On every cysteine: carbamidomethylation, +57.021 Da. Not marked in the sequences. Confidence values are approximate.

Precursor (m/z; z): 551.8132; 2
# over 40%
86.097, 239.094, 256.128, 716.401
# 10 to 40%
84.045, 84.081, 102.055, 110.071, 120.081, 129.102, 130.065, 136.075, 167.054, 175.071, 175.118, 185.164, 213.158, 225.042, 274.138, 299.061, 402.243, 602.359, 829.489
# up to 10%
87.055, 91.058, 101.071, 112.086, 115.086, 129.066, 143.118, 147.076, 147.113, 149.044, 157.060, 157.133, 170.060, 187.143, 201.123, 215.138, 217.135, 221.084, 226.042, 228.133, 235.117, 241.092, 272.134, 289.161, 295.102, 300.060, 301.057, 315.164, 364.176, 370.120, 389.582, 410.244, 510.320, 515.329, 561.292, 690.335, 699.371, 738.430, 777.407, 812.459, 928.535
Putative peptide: SSVINSLLNR
Posterior probability: 99%
Other candidates: none found
Calculated monoisotopic mass: 1101.6142 Da
Precursor error: -2.2 ppm
Intensity explained: 52%
Bond coverage: 8 of 9
Species: Nitrospira moscoviensis
Identified fragments:
mz,ion
86.097,imm(L/I)
87.055,imm(N)
112.086,imm(R-NH3)
147.076,a2
157.060,b2-H2O
175.071,b2
175.118,y1
185.164,VI-CO internal
201.123,SL internal
213.158,VI internal
228.133,IN internal
256.128,b3-H2O
272.134,y2-NH3
274.138,b3
289.161,y2
315.164,INS internal
402.243,y3
515.329,y4
602.359,y5
699.371,y6-NH3
716.401,y6
812.459,y7-NH3
829.489,y7

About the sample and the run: This one is from Nitrospira moscoviensis. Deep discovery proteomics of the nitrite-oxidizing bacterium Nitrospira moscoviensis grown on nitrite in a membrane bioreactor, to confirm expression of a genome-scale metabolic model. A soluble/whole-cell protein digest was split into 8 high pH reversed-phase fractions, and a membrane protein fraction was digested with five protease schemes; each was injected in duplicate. Proteolytic enzyme: trypsin. The instrument in this experiment was Q Exactive.